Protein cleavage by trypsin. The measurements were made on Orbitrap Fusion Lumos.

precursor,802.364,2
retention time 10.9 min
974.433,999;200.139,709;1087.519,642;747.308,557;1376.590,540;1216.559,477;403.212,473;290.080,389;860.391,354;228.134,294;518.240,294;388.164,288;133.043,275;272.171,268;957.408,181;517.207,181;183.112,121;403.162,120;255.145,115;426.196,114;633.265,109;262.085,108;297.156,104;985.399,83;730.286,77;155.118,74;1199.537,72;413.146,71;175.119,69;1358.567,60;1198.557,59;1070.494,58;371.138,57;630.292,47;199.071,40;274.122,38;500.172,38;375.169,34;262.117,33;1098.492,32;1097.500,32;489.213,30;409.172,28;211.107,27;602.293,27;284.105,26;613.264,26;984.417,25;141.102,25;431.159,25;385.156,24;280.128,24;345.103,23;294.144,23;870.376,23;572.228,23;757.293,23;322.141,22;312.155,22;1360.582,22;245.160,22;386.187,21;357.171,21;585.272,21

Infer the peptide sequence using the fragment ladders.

Neutral mass 1602.713 Da (precursor m/z 802.364, 2+).

y series, read from the C-terminus, starting from water plus a proton (19.018):
y1 175.119: +156.101 = R
y2 272.171: +97.052 = P
y3 403.212: +131.041 = M
y4 518.240: +115.028 = D
y5 633.265: +115.025 = D
y6 747.308: +114.043 = N
y7 860.391: +113.083 = L/I
y8 974.433: +114.042 = N
y9 1087.519: +113.086 = L/I
y10 1216.559: +129.040 = E
y11 1376.590: +160.031 = C(+57.02)
MH+ - last y ion: 227.13 = tentatively A + R, or L/I + N, or Q + V, order unknown

With a proton (1.007) as the starting point, the b ladder from the N-terminus reads:
b2 228.134: +227.127 = tentatively A + R, or L/I + N, or Q + V, order unknown
b3 388.164: +160.030 = C(+57.02)
b4 517.207: +129.043 = E
b5 630.292: +113.085 = L/I

So far the sequence reads {227.127}C[Carbamidomethyl]ELNLNDDMPR, with masses in place of the unread parts. Read L as L or I.

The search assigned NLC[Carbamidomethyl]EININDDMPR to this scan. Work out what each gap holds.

227.127 = NL (calculated 227.127)
Whole peptide: calculated 1602.713 Da, measured 1602.713.

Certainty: high, 99%
Peak assignments: 133.043 imm(C(cam)); 175.119 y1; 200.139 a2; 211.107 b2-17; 228.134 b2; 255.145 y2-17; 262.085 internal-C[Carbamidomethyl]E-28; 272.171 y2; 274.122 internal-LC[Carbamidomethyl]; 290.080 internal-C[Carbamidomethyl]E; 345.103 internal-NDD; 371.138 b3-17; 385.156 internal-LC[Carbamidomethyl]E-18; 386.187 y3-17; 388.164 b3; 403.162 internal-LC[Carbamidomethyl]E; 403.212 y3; 489.213 a4; 517.207 b4; 518.240 y4; 602.293 a5; 613.264 b5-17; 630.292 b5; 633.265 y5; 730.286 y6-17; 747.308 y6; 860.391 y7; 957.408 y8-17; 974.433 y8; 1070.494 y9-17; 1087.519 y9; 1198.557 y10-18; 1199.537 y10-17; 1216.559 y10; 1376.590 y11